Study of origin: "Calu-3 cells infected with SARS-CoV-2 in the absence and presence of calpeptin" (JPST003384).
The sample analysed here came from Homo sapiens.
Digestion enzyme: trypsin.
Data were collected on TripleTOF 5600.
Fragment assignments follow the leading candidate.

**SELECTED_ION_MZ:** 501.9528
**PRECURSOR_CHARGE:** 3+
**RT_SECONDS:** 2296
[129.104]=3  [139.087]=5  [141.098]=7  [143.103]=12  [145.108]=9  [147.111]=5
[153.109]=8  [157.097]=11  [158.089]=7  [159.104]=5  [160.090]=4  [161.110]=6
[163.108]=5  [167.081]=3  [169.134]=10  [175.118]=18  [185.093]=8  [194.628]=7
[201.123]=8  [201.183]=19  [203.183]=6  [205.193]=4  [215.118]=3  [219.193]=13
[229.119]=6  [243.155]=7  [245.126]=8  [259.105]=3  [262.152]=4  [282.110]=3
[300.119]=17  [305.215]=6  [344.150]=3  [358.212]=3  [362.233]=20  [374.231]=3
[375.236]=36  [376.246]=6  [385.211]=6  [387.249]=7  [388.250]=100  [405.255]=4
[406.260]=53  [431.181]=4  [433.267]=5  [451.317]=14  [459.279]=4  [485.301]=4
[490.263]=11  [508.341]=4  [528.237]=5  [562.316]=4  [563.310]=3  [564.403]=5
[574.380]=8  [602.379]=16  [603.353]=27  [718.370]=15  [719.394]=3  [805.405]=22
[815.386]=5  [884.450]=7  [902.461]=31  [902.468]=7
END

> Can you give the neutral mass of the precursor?
1502.837 Da, obtained as 3 × (m/z − 1.00728).

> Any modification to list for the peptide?
Yes. The peptide carries the following: an iTRAQ 8-plex tag on the N-terminus.

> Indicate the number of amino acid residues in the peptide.
11 amino acid residues.

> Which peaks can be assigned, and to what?
* 175.118 = y1 +R
* 262.152 = y2 +S
* 375.236 = y3 +I
* 490.263 = y4 +D
* 603.353 = y5 +I
* 718.370 = y6 +D
* 805.405 = y7 +S
* 902.461 = y8 +P
* 406.260 = b1 +[+304.2054]-T
* 602.379 = b3 +PV
* 245.126 = y2-NH3
* 358.212 = y3-NH3
* 884.450 = y8-H2O
* 485.301 = b2-H2O
* 574.380 = a3
* 282.110 = internal PSD-H2O
* 300.119 = internal PSD
* 431.181 = internal SDID
* 305.215 = intact tag

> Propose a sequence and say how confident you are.
[+304.2054]-TPVPSDIDISR
Assignment confidence: strong, 90%

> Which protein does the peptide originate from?
C-1-tetrahydrofolate synthase, cytoplasmic (MTHFD1, P11586), residues 314 to 324.

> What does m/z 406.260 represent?
The ion at m/z 406.260 is b1, corresponding to the first residue (T), charge 1+.

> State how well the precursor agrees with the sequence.
A theoretical m/z of 501.9489 puts the error at +7.9 ppm.